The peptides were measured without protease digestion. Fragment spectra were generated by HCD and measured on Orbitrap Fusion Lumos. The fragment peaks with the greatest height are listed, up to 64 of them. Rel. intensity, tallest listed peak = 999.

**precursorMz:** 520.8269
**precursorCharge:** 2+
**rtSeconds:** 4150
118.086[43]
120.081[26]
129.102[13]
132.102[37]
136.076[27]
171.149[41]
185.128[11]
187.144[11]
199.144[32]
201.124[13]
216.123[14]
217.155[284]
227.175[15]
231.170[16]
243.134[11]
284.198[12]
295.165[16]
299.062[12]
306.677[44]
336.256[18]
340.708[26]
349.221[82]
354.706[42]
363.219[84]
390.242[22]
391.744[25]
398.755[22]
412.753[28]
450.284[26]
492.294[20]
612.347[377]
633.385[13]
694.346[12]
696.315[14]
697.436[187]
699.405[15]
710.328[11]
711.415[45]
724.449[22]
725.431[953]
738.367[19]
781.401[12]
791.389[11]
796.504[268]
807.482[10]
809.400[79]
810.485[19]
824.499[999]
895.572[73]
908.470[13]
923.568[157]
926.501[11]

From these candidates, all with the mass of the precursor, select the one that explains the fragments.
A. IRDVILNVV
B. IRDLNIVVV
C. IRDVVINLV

The answer is B. How many b and y ions match? 5 for A, 9 for B and 4 for C.

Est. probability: 95%
Marked peaks: 824.499 [b7]; 725.431 [b6]; 612.347 [b5]; 217.155 [y2]; 796.504 [a7]; 697.436 [a6]; 923.568 [b8]; 363.219 [b6++]; 895.572 [a8]; 306.677 [b5++]; 118.086 [y1]; 354.706 [b6-NH3++]; 199.144 [y2-H2O]; 412.753 [b7++]